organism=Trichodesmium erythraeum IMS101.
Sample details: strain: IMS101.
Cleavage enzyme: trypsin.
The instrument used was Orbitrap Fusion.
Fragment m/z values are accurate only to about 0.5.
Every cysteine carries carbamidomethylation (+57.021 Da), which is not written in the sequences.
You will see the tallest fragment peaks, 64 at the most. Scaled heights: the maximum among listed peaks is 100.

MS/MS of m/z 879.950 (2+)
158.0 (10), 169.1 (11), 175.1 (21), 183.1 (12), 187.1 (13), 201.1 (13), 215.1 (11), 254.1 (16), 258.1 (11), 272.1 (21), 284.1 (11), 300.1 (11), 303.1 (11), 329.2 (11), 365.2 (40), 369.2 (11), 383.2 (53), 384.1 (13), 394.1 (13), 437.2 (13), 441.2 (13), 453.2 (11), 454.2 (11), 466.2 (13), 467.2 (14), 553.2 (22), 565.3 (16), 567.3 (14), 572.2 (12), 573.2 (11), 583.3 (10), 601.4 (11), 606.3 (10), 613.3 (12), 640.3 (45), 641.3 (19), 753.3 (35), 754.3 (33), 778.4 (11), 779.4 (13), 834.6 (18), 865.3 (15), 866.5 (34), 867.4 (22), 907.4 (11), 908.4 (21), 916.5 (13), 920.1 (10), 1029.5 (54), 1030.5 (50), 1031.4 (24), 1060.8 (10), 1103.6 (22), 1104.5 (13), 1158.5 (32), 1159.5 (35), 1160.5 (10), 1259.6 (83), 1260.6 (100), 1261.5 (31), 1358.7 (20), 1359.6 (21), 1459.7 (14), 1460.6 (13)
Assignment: EGLTVTEYIISSYGAR
Confidence in the match: secure, 99%
Theoretical neutral mass: 1757.8836 Da; Share of listed intensity explained: 46%; Backbone bonds with an ion: 13 of 15; From protein: DNA-directed RNA polymerase subunit beta' (rpoC2, Q110H3); Protein positions: 165-180; Taxon: Trichodesmium erythraeum; Precursor neutral mass: 1757.885 Da; Order not fixed by the main ion series: E1-G2, G14-A15
Interpreted peaks: 1259.6 = y11 | 1029.5 = y9 | 383.2 = b4-18 | 640.3 = y6 | 753.3 = y7 | 866.5 = y8 | 1158.5 = y10 | 553.2 = y5 | 867.4 = y8 iso1 | 175.1 = y1 | 272.1 = a3 | 1359.6 = y12 iso1 | 1358.7 = y12 | 641.3 = y6 iso1 | 1459.7 = y13 | 187.1 = b2 | 466.2 = y4 | 1460.6 = y13 iso1 | 384.1 = b4-18 iso1 | 300.1 = b3 | 601.4 = b6 | 169.1 = b2-18 | 303.1 = y3 | 583.3 = b6-18 | 158.0 = y1-17